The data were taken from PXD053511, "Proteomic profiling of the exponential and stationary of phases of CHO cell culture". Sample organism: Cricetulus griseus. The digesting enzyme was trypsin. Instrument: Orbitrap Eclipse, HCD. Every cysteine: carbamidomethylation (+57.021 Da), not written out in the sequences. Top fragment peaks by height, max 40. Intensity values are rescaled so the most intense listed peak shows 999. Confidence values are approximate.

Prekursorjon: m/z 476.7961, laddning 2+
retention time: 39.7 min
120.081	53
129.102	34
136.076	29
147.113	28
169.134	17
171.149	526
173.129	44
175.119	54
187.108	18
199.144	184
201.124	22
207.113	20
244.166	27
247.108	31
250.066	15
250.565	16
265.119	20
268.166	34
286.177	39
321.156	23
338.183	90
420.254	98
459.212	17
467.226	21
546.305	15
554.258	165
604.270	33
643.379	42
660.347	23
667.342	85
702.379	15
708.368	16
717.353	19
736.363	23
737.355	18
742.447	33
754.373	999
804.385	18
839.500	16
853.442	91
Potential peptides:
* LPVGQTLPK (90%)
Mods: none; Calculated mass: 951.5753 Da; Precursor error: +2.4 ppm; Measured neutral mass: 951.578 Da
Assignments: 129.102 -> y1-H2O+, 147.113 -> y1+, 244.166 -> y2+, 420.254 -> y8++, 643.379 -> y6+, 742.447 -> y7+, 839.500 -> y8+
Probable second peptide in the scan: VVSLSEYR, 2+, precursor 476.76. Ions: 175.119 -> y1+, 199.144 -> b2+, 286.177 -> b3+, 338.183 -> y2+, 467.226 -> y3+, 554.258 -> y4+, 667.342 -> y5+, 754.373 -> y6+, 853.442 -> y7+